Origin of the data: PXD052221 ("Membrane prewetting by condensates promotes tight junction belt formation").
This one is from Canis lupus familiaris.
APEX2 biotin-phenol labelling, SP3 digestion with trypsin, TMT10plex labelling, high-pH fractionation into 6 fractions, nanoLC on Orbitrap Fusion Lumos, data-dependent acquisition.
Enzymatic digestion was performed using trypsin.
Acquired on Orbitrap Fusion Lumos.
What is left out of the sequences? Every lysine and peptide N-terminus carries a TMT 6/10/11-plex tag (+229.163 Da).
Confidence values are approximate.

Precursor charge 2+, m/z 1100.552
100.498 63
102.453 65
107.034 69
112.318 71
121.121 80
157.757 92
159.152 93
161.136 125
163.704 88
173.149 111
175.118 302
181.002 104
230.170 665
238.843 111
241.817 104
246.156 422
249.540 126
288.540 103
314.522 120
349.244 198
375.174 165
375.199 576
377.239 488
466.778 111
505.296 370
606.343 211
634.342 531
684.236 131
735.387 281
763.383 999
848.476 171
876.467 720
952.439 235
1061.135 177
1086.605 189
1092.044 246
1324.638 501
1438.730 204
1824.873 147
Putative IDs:
  FQEELPLYSLSSSDEAR | 99%
Mods: only the fixed ones | Chemical formula: C94[13C]4H151N22[15N]O34 | Calculated mass: 2199.0898 Da | Bond coverage: 9 of 16 | Protein: UEV and lactate/malate dehyrogenase domains (UEVLD, A0A8P0SEE3) | Protein positions: 176-192 | Protein's organism: Canis lupus
Annotation:
y1 175.118
intact tag 230.170
y2 246.156
a1 349.244
y3 375.199
b1 377.239
b2 505.296
a3 606.343
b3 634.342
a4 735.387
b4 763.383
a5 848.476
b5 876.467
b7 1086.605
precursor-NH3²⁺ 1092.044
y12 1324.638